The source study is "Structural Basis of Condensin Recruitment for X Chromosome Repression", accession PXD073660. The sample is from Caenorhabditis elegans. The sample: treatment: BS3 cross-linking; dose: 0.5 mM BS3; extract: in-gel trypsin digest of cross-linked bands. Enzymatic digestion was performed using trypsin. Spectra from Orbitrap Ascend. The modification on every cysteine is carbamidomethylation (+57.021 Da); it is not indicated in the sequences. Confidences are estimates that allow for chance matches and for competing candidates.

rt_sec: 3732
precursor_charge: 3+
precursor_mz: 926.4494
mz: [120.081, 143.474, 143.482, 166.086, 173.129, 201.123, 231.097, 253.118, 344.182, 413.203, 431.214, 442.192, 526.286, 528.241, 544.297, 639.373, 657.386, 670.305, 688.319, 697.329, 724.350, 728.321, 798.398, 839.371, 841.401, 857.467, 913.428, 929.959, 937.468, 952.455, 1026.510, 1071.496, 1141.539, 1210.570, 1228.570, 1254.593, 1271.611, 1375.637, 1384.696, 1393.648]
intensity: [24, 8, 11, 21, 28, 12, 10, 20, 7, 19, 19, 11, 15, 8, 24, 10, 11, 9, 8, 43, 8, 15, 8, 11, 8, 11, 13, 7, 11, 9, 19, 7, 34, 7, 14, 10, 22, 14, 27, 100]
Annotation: 166.09 is y1+ +F | 253.12 is y2+ +S | 724.35 is y6+ | 839.37 is y7+ +D | 952.46 is y8+ +I | 1393.65 is y12+ | 697.33 is y12++ | 201.12 is b2+ +SI | 431.21 is b4+ +TE | 544.30 is b5+ +I | 657.39 is b6+ +I | 857.47 is b8+ +AE | 1271.61 is b12+ | 1384.70 is b13+ +I | 1375.64 is y12-H2O+ | 688.32 is y12-H2O++ | 413.20 is b4-H2O+ | 526.29 is b5-H2O+ | 639.37 is b6-H2O+ | 1254.59 is b12-NH3+ | 173.13 is a2+ | 231.10 is internal TE | 344.18 is internal ITE | 442.19 is internal PSEQ | 670.31 is internal PSEQID | 120.08 is imm(F)
Interpretation: SITEIIAEADNNIPSEQIDKDIDSF, probability 99%
Modified residues: none
Backbone bonds with an ion: 12 of 24
Protein's organism: Caenorhabditis elegans
Peptide ends: one end was not made by the enzyme
Residues whose order the peaks leave open: S1-I2, T3-E4, A7-E8, A9-N12, P14-Q17, K20-D23